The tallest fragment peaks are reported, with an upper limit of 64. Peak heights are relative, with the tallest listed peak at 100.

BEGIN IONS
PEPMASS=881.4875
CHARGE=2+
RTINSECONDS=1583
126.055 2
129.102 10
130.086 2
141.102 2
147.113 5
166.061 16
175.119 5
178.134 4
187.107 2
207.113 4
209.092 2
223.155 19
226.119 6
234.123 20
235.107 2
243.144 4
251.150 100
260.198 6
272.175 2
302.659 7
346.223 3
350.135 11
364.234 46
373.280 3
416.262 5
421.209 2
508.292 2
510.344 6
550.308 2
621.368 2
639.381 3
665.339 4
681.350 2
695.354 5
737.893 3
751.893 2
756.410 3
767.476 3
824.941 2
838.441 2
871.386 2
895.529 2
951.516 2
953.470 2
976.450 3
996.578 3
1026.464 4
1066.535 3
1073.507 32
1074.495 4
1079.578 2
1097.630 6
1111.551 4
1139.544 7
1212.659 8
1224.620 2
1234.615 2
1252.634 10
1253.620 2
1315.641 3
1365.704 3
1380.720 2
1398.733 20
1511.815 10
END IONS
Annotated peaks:
ion	m/z
y1	147.113
y2	260.198
y3	373.280
y4	510.344
y5	639.381
y6	767.476
y7	895.529
y8	996.578
y9	1097.630
y10	1212.659
y11	1398.733
y12	1511.815
y12(2+)	756.410
y13(2+)	824.941
b2	251.150
b3	364.234
b4	550.308
b5	665.339
b10	1252.634
b11(2+)	695.354
b12(2+)	751.893
y1-H2O	129.102
y1-NH3	130.086
y5-H2O	621.368
y11-H2O	1380.720
b3-H2O	346.223
b10-H2O	1234.615
a2	223.155
Hits:
  LHIWDTTQKEHILK, 99%
Modifications: none | Intensity explained: 62% | From protein: Actin interacting protein 1 (EmuJ_000994400, A0A068YBR6) | Residues the ladder does not order: none

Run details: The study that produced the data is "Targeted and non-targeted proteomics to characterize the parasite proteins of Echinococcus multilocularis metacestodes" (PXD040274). The analysed material came from Echinococcus multilocularis. Experimental condition: material: metacestode vesicle tissue; method: nanoLC C18, Q Exactive, data-dependent label-free. The protease here was trypsin. The method of fragmentation was HCD.